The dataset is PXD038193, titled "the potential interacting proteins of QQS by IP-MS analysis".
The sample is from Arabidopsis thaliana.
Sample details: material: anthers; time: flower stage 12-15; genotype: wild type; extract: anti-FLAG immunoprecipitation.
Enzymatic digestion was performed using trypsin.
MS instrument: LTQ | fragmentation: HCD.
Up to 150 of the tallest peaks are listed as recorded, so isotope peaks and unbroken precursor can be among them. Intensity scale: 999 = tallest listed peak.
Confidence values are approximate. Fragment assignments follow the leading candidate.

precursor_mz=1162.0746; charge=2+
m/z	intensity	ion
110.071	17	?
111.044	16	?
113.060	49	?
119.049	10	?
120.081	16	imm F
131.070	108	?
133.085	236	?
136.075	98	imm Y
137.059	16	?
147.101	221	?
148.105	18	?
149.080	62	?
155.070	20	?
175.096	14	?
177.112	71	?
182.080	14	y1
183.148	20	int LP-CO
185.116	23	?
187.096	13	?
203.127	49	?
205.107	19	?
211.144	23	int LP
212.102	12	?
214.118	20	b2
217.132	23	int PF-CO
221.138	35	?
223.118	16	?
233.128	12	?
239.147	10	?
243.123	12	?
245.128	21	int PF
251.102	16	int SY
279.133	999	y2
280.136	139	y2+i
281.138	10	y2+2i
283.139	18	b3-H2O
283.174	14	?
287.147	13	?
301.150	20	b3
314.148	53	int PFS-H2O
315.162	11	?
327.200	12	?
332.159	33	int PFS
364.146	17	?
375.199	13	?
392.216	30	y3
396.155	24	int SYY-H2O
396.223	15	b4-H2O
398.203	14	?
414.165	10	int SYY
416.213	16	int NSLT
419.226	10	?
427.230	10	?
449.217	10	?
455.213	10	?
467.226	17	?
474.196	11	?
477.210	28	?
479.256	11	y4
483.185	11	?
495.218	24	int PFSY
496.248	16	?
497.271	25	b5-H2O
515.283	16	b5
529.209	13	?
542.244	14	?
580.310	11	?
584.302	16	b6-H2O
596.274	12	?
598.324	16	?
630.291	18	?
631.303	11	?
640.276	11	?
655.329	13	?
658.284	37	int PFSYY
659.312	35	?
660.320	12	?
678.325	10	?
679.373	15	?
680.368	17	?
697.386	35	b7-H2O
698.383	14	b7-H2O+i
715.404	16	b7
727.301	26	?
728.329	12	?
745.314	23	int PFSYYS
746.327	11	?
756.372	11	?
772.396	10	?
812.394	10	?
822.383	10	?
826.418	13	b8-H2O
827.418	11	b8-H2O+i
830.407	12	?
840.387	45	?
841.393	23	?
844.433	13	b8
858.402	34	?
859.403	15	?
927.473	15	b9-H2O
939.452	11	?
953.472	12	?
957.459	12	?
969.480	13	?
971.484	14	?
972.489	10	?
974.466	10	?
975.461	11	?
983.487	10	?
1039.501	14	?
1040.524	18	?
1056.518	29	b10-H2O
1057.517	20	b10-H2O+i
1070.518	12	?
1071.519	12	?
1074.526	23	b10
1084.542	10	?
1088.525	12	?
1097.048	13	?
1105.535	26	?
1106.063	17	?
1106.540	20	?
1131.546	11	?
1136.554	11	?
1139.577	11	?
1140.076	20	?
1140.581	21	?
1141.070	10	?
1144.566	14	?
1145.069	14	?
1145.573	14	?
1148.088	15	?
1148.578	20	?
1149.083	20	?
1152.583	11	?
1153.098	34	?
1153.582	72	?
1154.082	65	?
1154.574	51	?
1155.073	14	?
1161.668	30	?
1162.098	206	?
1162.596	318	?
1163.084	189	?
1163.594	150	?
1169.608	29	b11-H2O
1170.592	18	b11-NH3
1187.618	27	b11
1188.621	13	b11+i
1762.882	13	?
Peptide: VNSLTSIETELPFSYYSLPY, 99%
Mods: none | Bond coverage: 11 of 19 | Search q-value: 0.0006 | Termini: one end was not made by the enzyme | Residues whose order the peaks leave open: V1-N2, L4-T5, S6-I7, T9-E10, P12-Y16